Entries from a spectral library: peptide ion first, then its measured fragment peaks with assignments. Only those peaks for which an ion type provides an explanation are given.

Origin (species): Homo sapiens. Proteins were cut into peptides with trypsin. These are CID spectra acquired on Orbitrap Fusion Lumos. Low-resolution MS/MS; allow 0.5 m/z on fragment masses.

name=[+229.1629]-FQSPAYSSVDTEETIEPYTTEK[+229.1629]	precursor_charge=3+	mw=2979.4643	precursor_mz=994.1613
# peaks
574.27/24 <b3-18>
592.35/24 <b3>
606.40/24 <y3>
760.40/32 <b5>
877.46/276 <b14-18^2>
886.64/138 <b14^2>
923.41/84 <b6>
934.05/1000 <b15-18^2>
943.18/106 <b15^2>
967.53/482 <y6>
968.41/86 <y6 isotope>
1007.45/63 <b16^2>
1055.97/33 <b17^2>
1078.58/39 <y7-18>
1096.57/570 <y7>
1178.57/30 <b9-18>
1196.60/125 <b9>
1209.59/49 <y8>
1541.80/27 <b12>
Certainty: very strong, 99%

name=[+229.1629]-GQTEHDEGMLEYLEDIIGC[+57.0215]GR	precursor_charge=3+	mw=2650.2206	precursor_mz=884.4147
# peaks
392.21/55 <y3>
449.19/478 <y4>
450.29/45 <y4 isotope>
513.75/84 <b7^2>
542.19/226 <b8^2>
562.32/243 <y5>
563.29/65 <y5 isotope>
607.92/333 <b9^2>
645.34/76 <b4>
664.46/305 <b10^2>
675.35/123 <y6>
676.37/47 <y6 isotope>
729.04/887 <b11^2>
782.32/36 <b5>
790.41/267 <y7>
791.47/92 <y7 isotope>
810.66/1000 <b12^2>
866.81/210 <b13^2>
901.51/28 <y8-18>
919.44/326 <y8>
920.43/167 <y8 isotope>
931.64/407 <b14^2>
980.13/36 <b15-18^2>
989.19/762 <b15^2>
1032.53/248 <y9>
1033.46/136 <y9 isotope>
1045.70/660 <b16^2>
1093.22/48 <b17-18^2>
1102.28/789 <b17^2>
1130.76/262 <b18^2>
1195.56/212 <y10>
1210.92/144 <b19^2>
1324.60/134 <y11>
1325.60/103 <y11 isotope>
1327.59/34 <b10>
1437.71/66 <y12>
1438.67/88 <b11-18>
Certainty: very strong, 99%

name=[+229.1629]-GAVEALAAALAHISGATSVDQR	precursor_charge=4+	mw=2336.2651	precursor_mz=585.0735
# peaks
303.17/706 <y2>
353.33/215 <y6^2>
418.23/572 <y3>
419.15/159 <y3 isotope>
421.36/942 <b7^2>
517.31/862 <y4>
518.22/255 <y4 isotope>
604.33/652 <y5>
605.30/138 <y5 isotope>
621.41/330 <y12^2>
653.11/249 <b12^2>
657.38/632 <b5>
658.43/239 <b5 isotope>
678.04/171 <y13^2>
705.39/395 <y6>
709.60/369 <b13^2>
713.58/341 <y14^2>
749.10/409 <y15^2>
753.12/468 <b14^2>
770.47/184 <b6>
775.59/1000 <y16-18^2>
781.65/589 <b15^2>
784.64/313 <y16^2>
817.19/889 <b16^2>
867.76/424 <b17^2 or y18-18^2>
902.19/275 <b18-18^2>
Certainty: very strong, 99%